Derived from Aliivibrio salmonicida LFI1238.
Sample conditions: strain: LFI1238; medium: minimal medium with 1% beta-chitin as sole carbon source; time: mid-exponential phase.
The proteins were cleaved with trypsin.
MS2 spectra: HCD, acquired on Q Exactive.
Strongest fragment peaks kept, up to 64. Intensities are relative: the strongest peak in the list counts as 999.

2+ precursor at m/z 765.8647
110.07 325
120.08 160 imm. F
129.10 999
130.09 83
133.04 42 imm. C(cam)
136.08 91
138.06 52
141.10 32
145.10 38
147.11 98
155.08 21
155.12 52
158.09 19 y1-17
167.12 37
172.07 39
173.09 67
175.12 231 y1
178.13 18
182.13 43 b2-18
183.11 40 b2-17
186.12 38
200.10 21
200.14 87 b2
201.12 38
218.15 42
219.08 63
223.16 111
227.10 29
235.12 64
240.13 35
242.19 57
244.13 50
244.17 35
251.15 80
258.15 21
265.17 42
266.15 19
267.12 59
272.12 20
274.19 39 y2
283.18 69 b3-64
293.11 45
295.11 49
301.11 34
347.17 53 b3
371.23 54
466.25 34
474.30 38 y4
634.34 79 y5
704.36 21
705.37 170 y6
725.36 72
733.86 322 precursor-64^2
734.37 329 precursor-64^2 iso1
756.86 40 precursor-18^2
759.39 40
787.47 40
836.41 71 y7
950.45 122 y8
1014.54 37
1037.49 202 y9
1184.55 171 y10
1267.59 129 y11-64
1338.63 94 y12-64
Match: KAM[Oxidation]FSNMAC[Carbamidomethyl]SLVR
Certainty: 99%
Error: -0.3 ppm | Bond coverage: 10 of 12 | Organism: Aliivibrio salmonicida | Neutral mass: 1529.715 Da | Stretches of unproven order: K1-A2, S10-L11